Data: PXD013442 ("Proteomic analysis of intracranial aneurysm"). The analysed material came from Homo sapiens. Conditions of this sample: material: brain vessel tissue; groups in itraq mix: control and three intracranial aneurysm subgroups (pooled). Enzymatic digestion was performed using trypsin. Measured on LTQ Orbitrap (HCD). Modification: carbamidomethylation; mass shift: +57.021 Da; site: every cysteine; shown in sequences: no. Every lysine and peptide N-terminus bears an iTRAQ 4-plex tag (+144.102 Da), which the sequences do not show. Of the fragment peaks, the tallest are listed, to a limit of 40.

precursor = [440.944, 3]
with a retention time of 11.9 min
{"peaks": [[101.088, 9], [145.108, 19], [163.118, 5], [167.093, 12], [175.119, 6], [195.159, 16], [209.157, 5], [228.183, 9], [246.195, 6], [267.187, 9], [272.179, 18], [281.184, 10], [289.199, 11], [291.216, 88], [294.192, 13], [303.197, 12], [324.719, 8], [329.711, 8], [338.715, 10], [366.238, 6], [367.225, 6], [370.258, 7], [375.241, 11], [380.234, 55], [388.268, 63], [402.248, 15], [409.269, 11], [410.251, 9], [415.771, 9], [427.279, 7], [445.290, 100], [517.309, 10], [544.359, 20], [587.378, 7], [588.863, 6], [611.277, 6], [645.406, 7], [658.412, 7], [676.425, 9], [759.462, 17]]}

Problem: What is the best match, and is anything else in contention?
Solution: {"KTSATVGPK": "99%"}

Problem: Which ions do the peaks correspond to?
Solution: 291.22 is y(1), 388.27 is y(2), 445.29 is y(3), 544.36 is y(4), 645.41 is y(5), 209.16 is b(1)²⁺, 303.20 is b(3)²⁺, 676.43 is b(4), 338.72 is b(4)²⁺, 370.26 is y(2)-H2O, 427.28 is y(3)-H2O, 587.38 is b(3)-H2O, 294.19 is b(3)-H2O²⁺, 658.41 is b(4)-H2O, 329.71 is b(4)-H2O²⁺, 759.46 is b(5)-H2O, 380.23 is b(5)-H2O²⁺, 145.11 is whole tag

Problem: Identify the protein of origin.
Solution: Histone H2AX (H2AX, P16104), residues 120 to 128.

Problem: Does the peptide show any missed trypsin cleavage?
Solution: Number missed: 1, directly after K1.

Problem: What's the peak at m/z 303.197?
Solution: Assignment for m/z 303.197: b(3)²⁺, i.e. the first 3 residues (KTS), charge 2+.